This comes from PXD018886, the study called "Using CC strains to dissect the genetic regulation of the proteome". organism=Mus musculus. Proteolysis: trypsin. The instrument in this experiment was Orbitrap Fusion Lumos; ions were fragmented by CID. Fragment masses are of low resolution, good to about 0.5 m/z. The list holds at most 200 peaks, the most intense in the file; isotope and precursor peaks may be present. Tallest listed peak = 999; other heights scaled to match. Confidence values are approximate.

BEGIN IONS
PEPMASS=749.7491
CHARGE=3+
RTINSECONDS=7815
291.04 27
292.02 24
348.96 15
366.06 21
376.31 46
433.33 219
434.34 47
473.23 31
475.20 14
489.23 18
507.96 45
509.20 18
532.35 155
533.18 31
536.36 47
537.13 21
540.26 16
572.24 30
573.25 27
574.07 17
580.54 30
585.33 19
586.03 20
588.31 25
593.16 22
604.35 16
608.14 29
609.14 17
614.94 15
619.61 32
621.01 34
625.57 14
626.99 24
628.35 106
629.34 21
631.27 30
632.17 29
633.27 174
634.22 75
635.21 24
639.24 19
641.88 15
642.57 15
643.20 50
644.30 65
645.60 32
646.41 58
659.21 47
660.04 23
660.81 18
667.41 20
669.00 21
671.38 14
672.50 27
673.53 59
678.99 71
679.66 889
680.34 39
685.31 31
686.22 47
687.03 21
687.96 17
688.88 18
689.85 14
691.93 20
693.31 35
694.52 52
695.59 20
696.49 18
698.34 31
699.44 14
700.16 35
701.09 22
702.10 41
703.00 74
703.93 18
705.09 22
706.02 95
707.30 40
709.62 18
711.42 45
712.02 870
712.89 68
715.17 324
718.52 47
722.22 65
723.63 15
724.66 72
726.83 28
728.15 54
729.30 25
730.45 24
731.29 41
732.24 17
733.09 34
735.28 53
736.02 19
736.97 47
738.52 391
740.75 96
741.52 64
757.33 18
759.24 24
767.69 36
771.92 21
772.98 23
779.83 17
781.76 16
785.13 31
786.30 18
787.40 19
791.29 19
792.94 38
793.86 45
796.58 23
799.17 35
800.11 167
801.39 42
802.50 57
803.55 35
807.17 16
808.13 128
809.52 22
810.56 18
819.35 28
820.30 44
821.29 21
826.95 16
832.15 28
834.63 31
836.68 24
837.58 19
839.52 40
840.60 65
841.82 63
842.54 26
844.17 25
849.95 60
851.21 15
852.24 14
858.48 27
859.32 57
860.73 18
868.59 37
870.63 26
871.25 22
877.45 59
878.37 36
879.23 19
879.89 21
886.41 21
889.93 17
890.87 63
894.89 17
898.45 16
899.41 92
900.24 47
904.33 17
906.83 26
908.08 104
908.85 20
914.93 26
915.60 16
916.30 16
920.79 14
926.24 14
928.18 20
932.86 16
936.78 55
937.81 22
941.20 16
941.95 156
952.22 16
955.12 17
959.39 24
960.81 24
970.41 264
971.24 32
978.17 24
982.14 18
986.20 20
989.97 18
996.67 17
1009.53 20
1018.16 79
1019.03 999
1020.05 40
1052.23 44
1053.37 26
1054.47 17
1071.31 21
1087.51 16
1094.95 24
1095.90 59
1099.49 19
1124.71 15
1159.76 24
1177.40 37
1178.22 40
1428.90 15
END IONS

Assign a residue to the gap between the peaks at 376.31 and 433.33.
For a gap of 57.02, the match is glycine (G), with residue mass 57.02.

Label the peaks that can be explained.
366.06,b4
376.31,y1
433.33,y2
434.34,y2 M+1
532.35,y3 or b10++
628.35,y15+++
633.27,y4
634.22,y4 M+1
679.66,y17+++
712.02,y18+++
715.17,y11++
800.11,y13++
808.13,b15++
819.35,b8
877.45,y6
878.37,y6 M+1
908.08,b17++
941.95,y15++
970.41,y16++
1019.03,y17++

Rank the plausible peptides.
NPPGPWGLPFIGHMLTVGK[TMT6plex] (99%)

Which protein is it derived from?
Cytochrome P450 1A2 (Cyp1a2, P00186), residues 40 to 58.

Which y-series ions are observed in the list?
y1, y2, y4, y6, y11, y13, y15, y16, y17 and y18.

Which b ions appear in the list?
b4, b8, b15 and b17.

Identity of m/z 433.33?
The peak at m/z 433.33 comes from y2, that is, the last 2 residues (GK), charge 1+.